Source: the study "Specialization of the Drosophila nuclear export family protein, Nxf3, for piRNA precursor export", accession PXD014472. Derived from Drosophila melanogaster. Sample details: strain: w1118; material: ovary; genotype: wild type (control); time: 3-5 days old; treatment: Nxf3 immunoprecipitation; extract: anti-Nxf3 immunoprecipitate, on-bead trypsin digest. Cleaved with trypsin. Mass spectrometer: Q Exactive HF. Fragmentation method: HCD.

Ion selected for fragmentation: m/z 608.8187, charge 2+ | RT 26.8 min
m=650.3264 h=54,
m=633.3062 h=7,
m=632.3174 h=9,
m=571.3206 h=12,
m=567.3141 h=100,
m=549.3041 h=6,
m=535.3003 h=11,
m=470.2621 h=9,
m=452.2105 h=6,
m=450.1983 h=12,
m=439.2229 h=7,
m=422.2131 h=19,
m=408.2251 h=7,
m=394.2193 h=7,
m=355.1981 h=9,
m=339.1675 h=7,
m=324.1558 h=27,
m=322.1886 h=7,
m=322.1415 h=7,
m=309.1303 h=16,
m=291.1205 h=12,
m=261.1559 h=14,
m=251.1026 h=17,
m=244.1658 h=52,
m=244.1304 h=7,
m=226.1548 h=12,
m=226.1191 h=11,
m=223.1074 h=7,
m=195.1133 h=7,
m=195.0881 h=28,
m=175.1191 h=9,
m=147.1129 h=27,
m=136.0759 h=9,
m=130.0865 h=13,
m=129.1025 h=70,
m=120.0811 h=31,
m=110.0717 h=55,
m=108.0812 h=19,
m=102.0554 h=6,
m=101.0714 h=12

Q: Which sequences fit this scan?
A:
1. HGNLIDPPEPK, probability 0.99

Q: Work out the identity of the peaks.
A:
* 102.0554 = Imm-E
* 110.0717 = Imm-H
* 129.1025 = y1-H2O+
* 130.0865 = y1-NH3+
* 147.1129 = y1+
* 195.0881 = b2+
* 195.1133 = internal PP
* 226.1548 = y2-H2O+
* 244.1658 = y2+
* 291.1205 = b3-H2O+
* 309.1303 = b3+
* 324.1558 = internal PPE
* 355.1981 = y3-H2O+
* 394.2193 = a4+
* 422.2131 = b4+
* 470.2621 = y4+
* 535.3003 = b5+
* 549.3041 = y5-H2O+
* 567.3141 = y5+
* 632.3174 = b6-H2O+
* 633.3062 = b6-NH3+
* 650.3264 = b6+

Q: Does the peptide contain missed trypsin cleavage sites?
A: Zero missed sites.